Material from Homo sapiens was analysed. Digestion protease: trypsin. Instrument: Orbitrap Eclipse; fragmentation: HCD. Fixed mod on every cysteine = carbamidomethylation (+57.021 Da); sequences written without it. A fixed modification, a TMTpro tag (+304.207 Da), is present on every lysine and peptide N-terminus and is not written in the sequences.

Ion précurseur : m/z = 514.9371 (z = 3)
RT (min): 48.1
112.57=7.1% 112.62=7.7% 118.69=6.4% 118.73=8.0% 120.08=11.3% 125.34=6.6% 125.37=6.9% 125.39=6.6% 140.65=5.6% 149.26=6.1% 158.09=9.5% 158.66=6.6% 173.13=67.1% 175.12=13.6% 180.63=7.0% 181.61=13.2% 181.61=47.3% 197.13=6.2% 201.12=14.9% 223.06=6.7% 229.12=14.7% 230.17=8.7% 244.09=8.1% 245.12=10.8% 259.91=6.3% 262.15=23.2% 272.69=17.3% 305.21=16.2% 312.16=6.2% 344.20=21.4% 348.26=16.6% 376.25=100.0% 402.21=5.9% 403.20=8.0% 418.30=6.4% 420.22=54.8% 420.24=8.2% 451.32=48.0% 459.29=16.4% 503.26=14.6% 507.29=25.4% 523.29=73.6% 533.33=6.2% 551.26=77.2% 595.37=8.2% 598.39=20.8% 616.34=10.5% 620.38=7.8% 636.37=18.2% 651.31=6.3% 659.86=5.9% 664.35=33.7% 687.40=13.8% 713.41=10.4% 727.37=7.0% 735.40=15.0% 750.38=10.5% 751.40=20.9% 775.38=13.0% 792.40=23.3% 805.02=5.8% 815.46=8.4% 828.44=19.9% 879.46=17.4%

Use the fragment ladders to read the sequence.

The precursor has m/z 514.9371 and charge 3+, which gives a neutral mass of 1541.789 Da.

y fragments, read from the C-terminus, starting with one water and one proton (19.018):
y1 175.12: +156.10 = R
y2 262.15: +87.03 = S
y4 420.22: +158.07 = a gap consistent with A + S, or G + T
y5 551.26: +131.04 = M
y6 664.35: +113.09 = L/I
y7 792.40: +128.05 = Q
Final y -> MH+: 750.40 = residues left unassigned

b ions: N-terminus first, starting mass one proton (1.007):
b1 376.25: +375.24 = A with the terminal +304.21
b2 523.29: +147.04 = M(+15.99)
b3 636.37: +113.08 = L/I
b4 751.40: +115.03 = D
b5 879.46: +128.06 = Q

Putting the steps together: AM[Oxidation]LDQLM<158.07>SR. This is not a full sequence. Each L may be isoleucine.

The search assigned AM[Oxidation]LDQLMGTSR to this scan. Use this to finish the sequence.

158.07 = GT (calculated 158.069)
Calculated mass 1541.787 Da; observed 1541.789 Da.

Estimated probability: 0.99
Peak identities: 376.25 -> b1+; 551.26 -> y5+; 523.29 -> b2+; 420.22 -> y4+; 664.35 -> y6+; 792.40 -> y7+; 262.15 -> y2+; 751.40 -> b4+; 636.37 -> b3+; 879.46 -> b5+; 348.26 -> a1+; 459.29 -> b2-CH4SO+; 305.21 -> cleaved tag; 201.12 -> LD-CO internal; 229.12 -> LD internal; 687.40 -> b4-CH4SO+; 175.12 -> y1+; 775.38 -> y7-NH3+; 245.12 -> y2-NH3+; 158.09 -> y1-NH3+; 815.46 -> b5-CH4SO+; 244.09 -> DQ internal; 403.20 -> y4-NH3+; 402.21 -> y4-H2O+